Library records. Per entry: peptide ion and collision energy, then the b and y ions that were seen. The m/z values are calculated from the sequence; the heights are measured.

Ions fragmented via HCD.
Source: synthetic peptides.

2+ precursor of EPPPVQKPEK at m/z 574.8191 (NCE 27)
(147.113, 5) (y1)
(227.103, 13) (b2)
(324.155, 2) (b3)
(373.208, 9) (y3)
(388.719, 1) (b7++)
(413.245, 4) (y7++)
(461.771, 100) (y8++)
(501.303, 8) (y4)
(510.298, 30) (y9++)
(629.362, 7) (y5)
(728.430, 3) (y6)
(776.430, 2) (b7)
(825.483, 27) (y7)
(922.536, 50) (y8)
(1002.525, 3) (b9)

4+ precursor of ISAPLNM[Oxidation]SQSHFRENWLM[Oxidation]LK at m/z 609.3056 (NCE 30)
(147.113, 7) (y1)
(201.123, 14) (b2)
(260.197, 4) (y2)
(407.232, 3) (y3)
(553.295, 22) (y8++)
(596.340, 9) (b6)
(613.627, 2) (y14+++)
(626.829, 5) (y9++)
(651.642, 14) (y15+++)
(689.336, 9) (y16+++)
(695.358, 6) (y10++)
(721.687, 100) (y17+++)
(738.874, 6) (y11++)
(745.366, 18) (y18+++)
(774.377, 2) (y19+++)
(802.904, 4) (y12++)
(846.420, 9) (y13++)
(919.937, 6) (y14++)
(976.959, 21) (y15++)
(1033.501, 9) (y16++)
(1082.027, 4) (y17++)

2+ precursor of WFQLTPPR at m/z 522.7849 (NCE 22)
(175.119, 2) (y1)
(235.640, 1) (y4++)
(272.172, 3) (y2)
(334.155, 42) (b2)
(356.211, 18) (y6++)
(369.224, 93) (y3)
(429.745, 9) (y7++)
(462.214, 37) (b3)
(470.272, 51) (y4)
(575.298, 14) (b4)
(583.356, 61) (y5)
(676.345, 19) (b5)
(711.415, 100) (y6)
(858.483, 16) (y7)
(870.451, 1) (b7)

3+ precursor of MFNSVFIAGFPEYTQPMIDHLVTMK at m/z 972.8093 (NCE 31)
(147.113, 27) (y1)
(278.153, 12) (y2)
(279.116, 42) (b2)
(379.201, 23) (y3)
(393.159, 19) (b3)
(478.269, 21) (y4)
(480.191, 16) (b4)
(579.260, 9) (b5)
(592.812, 12) (y10++)
(707.365, 19) (y12++)
(728.412, 23) (y6)
(843.439, 18) (y7)
(901.944, 36) (y15++)
(1039.508, 11) (y18++)
(1184.617, 100) (y10)
(1413.723, 20) (y12)
(1576.786, 10) (y13)
(1802.882, 20) (y15)

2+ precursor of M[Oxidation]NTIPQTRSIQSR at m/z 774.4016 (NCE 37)
(175.119, 90) (y1)
(262.086, 100) (b2)
(262.151, 14) (y2)
(363.133, 60) (b3)
(523.258, 25) (b9++)
(536.797, 95) (y9++)
(590.326, 25) (y5)
(593.339, 67) (y10++)
(643.862, 16) (y11++)
(700.884, 95) (y12++)
(1072.586, 87) (y9)

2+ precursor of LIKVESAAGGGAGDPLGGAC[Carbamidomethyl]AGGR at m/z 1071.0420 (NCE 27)
(175.119, 3) (y1)
(227.175, 3) (b2)
(232.140, 3) (y2)
(289.162, 8) (y3)
(355.270, 5) (b3)
(360.199, 4) (y4)
(454.339, 17) (b4)
(520.230, 7) (y5)
(583.381, 14) (b5)
(591.267, 3) (y6)
(648.288, 6) (y7)
(670.413, 7) (b6)
(705.310, 16) (y8)
(741.451, 13) (b7)
(812.488, 19) (b8)
(818.394, 1) (y9)
(869.509, 8) (b9)
(891.446, 1) (b20++)
(893.910, 2) (y21++)
(915.447, 100) (y10)
(926.531, 7) (b10)
(957.958, 28) (y22++)
(983.552, 4) (b11)
(1014.500, 3) (y23++)
(1030.474, 5) (y11)
(1054.589, 11) (b12)
(1087.495, 14) (y12)
(1111.611, 3) (b13)
(1158.532, 7) (y13)
(1215.553, 9) (y14)
(1226.638, 45) (b14)
(1272.575, 13) (y15)
(1329.596, 39) (y16)
(1400.634, 24) (y17)
(1436.774, 5) (b16)
(1471.671, 9) (y18)
(1493.796, 3) (b17)
(1558.703, 16) (y19)
(1621.854, 1) (b19)
(1687.745, 14) (y20)
(1781.885, 1) (b20)
(1786.814, 9) (y21)

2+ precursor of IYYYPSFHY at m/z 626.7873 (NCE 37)
(182.081, 7) (y1)
(277.155, 54) (b2)
(319.140, 100) (y2)
(325.650, 3) (y5++)
(440.218, 6) (b3)
(466.208, 21) (y3)
(553.241, 15) (y4)
(650.293, 83) (y5)
(813.357, 23) (y6)
(976.420, 8) (y7)
(1139.483, 2) (y8)

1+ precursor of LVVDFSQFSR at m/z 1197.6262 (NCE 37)
(175.119, 32) (y1)
(213.160, 43) (b2)
(262.151, 9) (y2)
(312.228, 5) (b3)
(409.219, 5) (y3)
(427.255, 18) (b4)
(537.278, 6) (y4)
(624.310, 8) (y5)
(771.378, 100) (y6)
(886.405, 5) (y7)

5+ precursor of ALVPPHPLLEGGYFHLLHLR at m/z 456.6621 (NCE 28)
(175.119, 15) (y1)
(185.128, 86) (b2)
(284.197, 13) (b3)
(288.203, 11) (y2)
(312.524, 2) (y7+++)
(366.878, 2) (y8+++)
(385.886, 5) (y9+++)
(394.748, 35) (y6++)
(404.893, 8) (y10+++)
(425.262, 30) (y3)
(468.282, 25) (y7++)
(538.346, 53) (y4)
(549.814, 10) (y8++)
(555.647, 19) (y14+++)
(578.325, 16) (y9++)
(601.334, 23) (y15+++)
(606.835, 100) (y10++)
(633.684, 13) (y16+++)
(651.430, 46) (y5)
(666.035, 64) (y17+++)
(671.357, 79) (y11++)
(672.869, 6) (b13++)
(727.899, 52) (y12++)
(784.441, 17) (y13++)
(788.489, 27) (y6)
(832.967, 60) (y14++)
(935.557, 13) (y7)
(1212.664, 7) (y10)

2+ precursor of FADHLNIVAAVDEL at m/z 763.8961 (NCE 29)
(132.102, 12) (y1)
(219.113, 1) (b2)
(261.145, 19) (y2)
(334.140, 1) (b3)
(376.171, 29) (y3)
(406.208, 6) (b7++)
(455.743, 28) (b8++)
(471.199, 9) (b4)
(475.240, 10) (y4)
(491.261, 65) (b9++)
(526.780, 34) (b10++)
(546.277, 6) (y5)
(576.314, 4) (b11++)
(584.283, 21) (b5)
(617.314, 5) (y6)
(633.828, 3) (b12++)
(698.326, 34) (b6)
(716.383, 2) (y7)
(811.410, 71) (b7)
(910.478, 73) (b8)
(981.515, 69) (b9)
(1052.552, 100) (b10)
(1151.621, 32) (b11)
(1266.648, 19) (b12)
(1395.690, 6) (b13)

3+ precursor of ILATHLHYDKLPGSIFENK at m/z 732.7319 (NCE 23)
(147.113, 12) (y1)
(227.175, 15) (b2)
(261.156, 12) (y2)
(446.232, 35) (y8++)
(502.774, 7) (y9++)
(537.267, 7) (y4)
(596.827, 34) (b10++)
(653.369, 100) (b11++)
(774.396, 13) (y13++)
(830.464, 7) (b15++)
(830.938, 11) (y14++)
(891.457, 87) (y8)
(968.520, 18) (b17++)
(985.510, 39) (y17++)
(1004.541, 9) (y9)
(1025.542, 9) (b18++)
(1042.052, 8) (y18++)

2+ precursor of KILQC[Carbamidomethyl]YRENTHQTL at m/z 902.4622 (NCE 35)
(132.102, 16) (y1)
(233.150, 8) (y2)
(242.186, 8) (b2)
(355.270, 17) (b3)
(361.208, 12) (y3)
(483.329, 6) (b4)
(498.267, 21) (y4)
(653.832, 10) (b10++)
(713.358, 17) (y6)
(722.362, 81) (b11++)
(781.873, 20) (y12++)
(786.391, 100) (b12++)
(836.915, 19) (b13++)
(838.415, 10) (y13++)
(962.524, 6) (b7)
(998.501, 8) (y8)
(1091.567, 7) (b8)
(1161.565, 14) (y9)
(1205.609, 14) (b9)
(1306.657, 12) (b10)
(1321.595, 17) (y10)
(1443.716, 19) (b11)
(1449.654, 15) (y11)
(1562.738, 9) (y12)